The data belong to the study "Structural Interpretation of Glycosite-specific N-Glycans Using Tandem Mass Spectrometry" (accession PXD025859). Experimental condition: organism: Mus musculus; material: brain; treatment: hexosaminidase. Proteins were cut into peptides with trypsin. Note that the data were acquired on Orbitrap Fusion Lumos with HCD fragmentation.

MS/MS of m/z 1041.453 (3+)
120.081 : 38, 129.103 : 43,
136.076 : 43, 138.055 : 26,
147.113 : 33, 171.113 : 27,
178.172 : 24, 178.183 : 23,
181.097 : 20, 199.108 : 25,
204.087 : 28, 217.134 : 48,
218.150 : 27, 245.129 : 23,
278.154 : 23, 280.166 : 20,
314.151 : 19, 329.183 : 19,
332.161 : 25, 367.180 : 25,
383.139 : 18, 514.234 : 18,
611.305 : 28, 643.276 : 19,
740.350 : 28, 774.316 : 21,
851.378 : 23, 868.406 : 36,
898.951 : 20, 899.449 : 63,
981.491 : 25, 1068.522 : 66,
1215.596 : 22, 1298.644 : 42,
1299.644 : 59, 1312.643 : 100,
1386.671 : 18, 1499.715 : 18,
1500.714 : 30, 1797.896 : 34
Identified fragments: 1312.643: y(11) | 1068.522: y(9) | 217.134: internal PF-CO | 129.103: y(1)-H2O | 136.076: imm(Y) | 120.081: imm(F) | 868.406: y(7) | 147.113: y(1) | 740.350: y(6) | 611.305: y(5) | 218.150: y(2) | 981.491: y(8) | 332.161: internal PFS | 367.180: b(3)-H2O | 851.378: y(7)-NH3 | 245.129: internal PF | 1215.596: y(10) | 774.316: b(6) | 329.183: y(3)-H2O | 314.151: internal PFS-H2O | 643.276: b(5) | 514.234: b(4)
Likeliest peptide: C(+39.99)KLEEMGFQDSDGDSQPFSLQETYEAK
Certainty: 0.40
Observed mass: 3121.337 Da